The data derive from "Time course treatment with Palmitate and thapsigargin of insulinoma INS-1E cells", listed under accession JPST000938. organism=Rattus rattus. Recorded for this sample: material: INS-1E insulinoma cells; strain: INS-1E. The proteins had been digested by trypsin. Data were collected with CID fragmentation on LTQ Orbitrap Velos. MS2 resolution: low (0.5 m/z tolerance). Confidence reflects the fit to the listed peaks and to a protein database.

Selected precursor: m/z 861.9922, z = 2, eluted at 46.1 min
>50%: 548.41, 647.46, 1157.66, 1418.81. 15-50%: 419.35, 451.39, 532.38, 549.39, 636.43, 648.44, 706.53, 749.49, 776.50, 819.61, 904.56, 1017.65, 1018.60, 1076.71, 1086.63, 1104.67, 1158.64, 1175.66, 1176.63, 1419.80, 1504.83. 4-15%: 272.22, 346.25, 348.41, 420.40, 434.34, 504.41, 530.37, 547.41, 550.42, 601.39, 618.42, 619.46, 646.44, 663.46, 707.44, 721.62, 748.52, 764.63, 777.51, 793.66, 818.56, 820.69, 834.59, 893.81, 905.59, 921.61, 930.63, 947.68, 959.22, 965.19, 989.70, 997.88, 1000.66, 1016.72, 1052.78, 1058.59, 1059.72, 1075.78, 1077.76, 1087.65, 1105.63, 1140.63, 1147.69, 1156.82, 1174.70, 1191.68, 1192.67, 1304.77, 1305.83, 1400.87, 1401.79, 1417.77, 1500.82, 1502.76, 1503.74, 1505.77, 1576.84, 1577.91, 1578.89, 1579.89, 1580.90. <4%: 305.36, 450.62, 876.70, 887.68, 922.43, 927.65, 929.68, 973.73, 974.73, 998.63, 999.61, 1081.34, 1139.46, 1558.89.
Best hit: [iTRAQ8plex]-NLDEQLSAPK[iTRAQ8plex] (prob. 99%)
Mods: an iTRAQ 8-plex tag on the N-terminus and an iTRAQ 8-plex tag on K10; Error: -4.3 ppm; Bonds covered: 9 of 9; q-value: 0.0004; Protein: CCR4-NOT transcription complex, subunit 1 (Cnot1, G3V7M0); Residues: 1311-1320; Neutral mass: 1721.970 Da; Order taken from the database: none
Ion assignments: 419.35 b1 | 420.40 b1 iso1 | 434.34 y1-NH3 | 451.39 y1 | 504.41 a2 | 532.38 b2 | 548.41 y2 | 549.39 y2 iso1 | 601.39 y3-H2O | 619.46 y3 or a3 | 647.46 b3 | 648.44 b3 iso1 | 706.53 y4 | 707.44 y4 iso1 | 748.52 a4 | 776.50 b4 | 777.51 b4 iso1 | 819.61 y5 | 820.69 y5 iso1 | 904.56 b5 | 905.59 b5 iso1 | 929.68 y6-H2O | 930.63 y6-NH3 | 947.68 y6 | 1000.66 b6-NH3 | 1017.65 b6 | 1018.60 b6 iso1 | 1076.71 y7 | 1077.76 y7 iso1 | 1086.63 b7-H2O | 1104.67 b7 | 1105.63 b7 iso1 | 1147.69 a8 | 1157.66 b8-H2O | 1174.70 y8-NH3 | 1175.66 b8 | 1176.63 b8 iso1 | 1191.68 y8 | 1192.67 y8 iso1 | 1304.77 y9 | 1305.83 y9 iso1